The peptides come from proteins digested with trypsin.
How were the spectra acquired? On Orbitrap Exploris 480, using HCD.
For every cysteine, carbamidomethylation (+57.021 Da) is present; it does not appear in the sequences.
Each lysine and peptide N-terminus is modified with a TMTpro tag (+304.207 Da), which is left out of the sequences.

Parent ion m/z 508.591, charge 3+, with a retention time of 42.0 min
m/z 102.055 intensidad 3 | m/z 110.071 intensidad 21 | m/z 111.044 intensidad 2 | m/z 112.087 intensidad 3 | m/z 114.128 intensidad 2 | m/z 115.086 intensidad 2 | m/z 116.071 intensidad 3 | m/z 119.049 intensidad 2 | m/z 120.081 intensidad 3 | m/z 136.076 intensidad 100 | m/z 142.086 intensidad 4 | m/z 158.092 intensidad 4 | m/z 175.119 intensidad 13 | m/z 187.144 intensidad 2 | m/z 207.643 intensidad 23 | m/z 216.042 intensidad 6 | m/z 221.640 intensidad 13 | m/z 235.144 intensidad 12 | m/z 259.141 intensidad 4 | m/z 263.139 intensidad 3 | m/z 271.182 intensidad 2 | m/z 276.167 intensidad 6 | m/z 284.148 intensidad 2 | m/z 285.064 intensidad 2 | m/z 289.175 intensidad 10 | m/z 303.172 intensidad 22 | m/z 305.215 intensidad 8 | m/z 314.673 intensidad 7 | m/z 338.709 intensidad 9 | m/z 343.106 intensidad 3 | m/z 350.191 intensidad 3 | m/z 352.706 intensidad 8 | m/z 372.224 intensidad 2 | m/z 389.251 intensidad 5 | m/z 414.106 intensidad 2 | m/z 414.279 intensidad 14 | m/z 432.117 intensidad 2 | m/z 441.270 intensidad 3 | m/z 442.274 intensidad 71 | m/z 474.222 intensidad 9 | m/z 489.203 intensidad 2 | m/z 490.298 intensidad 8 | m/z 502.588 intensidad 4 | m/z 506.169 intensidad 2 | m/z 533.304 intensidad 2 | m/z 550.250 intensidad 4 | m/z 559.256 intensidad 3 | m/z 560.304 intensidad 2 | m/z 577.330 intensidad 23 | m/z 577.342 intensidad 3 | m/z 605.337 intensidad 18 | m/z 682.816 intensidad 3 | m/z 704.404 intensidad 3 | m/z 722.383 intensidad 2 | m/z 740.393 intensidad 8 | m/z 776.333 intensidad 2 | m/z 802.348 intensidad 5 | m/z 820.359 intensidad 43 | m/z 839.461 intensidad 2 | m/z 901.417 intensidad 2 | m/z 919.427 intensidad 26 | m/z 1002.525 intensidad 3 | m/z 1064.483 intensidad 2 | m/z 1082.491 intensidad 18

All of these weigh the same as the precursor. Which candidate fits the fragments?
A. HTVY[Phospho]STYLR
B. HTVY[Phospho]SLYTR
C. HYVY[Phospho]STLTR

C, which is HYVY[Phospho]STLTR.

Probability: 99%
Assigned peaks:
175.119  y1
276.167  y2
389.251  y3
490.298  y4
577.330  y5
820.359  y6
919.427  y7
1082.491  y8
442.274  b1
221.640  b1^2+
605.337  b2
303.172  b2^2+
704.404  b3
352.706  b3^2+
474.222  b4^2+
158.092  y1-17
259.141  y2-17
372.224  y3-17
560.304  y5-17
802.348  y6-18
901.417  y7-18
1064.483  y8-18
559.256  b6-18^2+
414.279  a1
577.342  a2
502.588  precursor-18^3+
235.144  internal YV-28
263.139  internal YV
343.106  internal VY[Phospho]
414.106  internal Y[Phospho]ST-18
432.117  internal Y[Phospho]ST
506.169  internal YVY[Phospho]
110.071  imm. H
112.087  imm. R-17
136.076  imm. Y
216.042  imm. Y(ph)
305.215  cleaved tag